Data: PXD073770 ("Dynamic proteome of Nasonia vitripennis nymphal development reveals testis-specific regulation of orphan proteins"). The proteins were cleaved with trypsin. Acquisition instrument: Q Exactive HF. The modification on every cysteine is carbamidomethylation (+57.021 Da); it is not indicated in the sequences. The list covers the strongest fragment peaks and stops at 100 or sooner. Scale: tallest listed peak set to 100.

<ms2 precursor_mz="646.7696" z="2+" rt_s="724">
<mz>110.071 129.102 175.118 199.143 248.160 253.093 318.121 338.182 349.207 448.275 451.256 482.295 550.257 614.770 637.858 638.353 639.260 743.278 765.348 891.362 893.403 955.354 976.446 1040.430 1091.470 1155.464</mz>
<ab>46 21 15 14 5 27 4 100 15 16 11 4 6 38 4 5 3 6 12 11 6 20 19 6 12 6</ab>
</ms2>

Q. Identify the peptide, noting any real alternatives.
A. HDM(+15.99)QGSAPDYR (confidence 99%)

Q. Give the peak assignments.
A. immonium H (110.071) | y1 (175.118) | b2 (253.093) | y2 (338.182) | y4 (550.257) | p-CH4SO++ (614.770) | b7 (743.278) | y7 (765.348) | y8 (893.403) | b9 (955.354) | y9-CH4SO (976.446) | y9 (1040.430) | y10-CH4SO (1091.470) | y10 (1155.464)

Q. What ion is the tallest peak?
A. m/z 338.182 is y2: the last 2 residues (YR), charge 1+.

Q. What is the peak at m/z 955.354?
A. Identity of m/z 955.354: b9 - the first 9 residues (HDMQGSAPD), charge 1+.

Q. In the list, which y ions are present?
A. y1, y2, y4, y7, y8, y9 and y10.